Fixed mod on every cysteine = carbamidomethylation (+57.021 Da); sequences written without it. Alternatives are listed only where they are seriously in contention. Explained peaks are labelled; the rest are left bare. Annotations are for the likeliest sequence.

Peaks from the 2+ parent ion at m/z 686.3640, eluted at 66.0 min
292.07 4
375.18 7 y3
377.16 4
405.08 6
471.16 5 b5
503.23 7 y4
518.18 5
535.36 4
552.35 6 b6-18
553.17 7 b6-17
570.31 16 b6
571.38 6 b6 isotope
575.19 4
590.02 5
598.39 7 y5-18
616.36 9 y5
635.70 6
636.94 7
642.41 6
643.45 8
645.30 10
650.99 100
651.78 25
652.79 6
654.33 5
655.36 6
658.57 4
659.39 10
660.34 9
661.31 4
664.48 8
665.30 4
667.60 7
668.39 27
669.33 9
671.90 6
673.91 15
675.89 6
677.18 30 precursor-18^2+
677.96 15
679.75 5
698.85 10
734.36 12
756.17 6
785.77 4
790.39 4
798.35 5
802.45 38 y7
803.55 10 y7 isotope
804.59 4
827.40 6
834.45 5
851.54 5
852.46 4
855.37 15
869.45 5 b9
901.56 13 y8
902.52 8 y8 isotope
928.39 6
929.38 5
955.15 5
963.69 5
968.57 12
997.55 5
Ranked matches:
1) GANDLVGELQSLR (prob. 85%)
Monoisotopic mass: 1370.7154 Da | Error: -1.4 ppm | Explained intensity: 28% | Bond coverage: 5 of 12 | Precursor neutral mass: 1370.713 Da

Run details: The proteins underwent trypsin digestion. Acquired with CID fragmentation. MS2 resolution: low (0.5 m/z tolerance).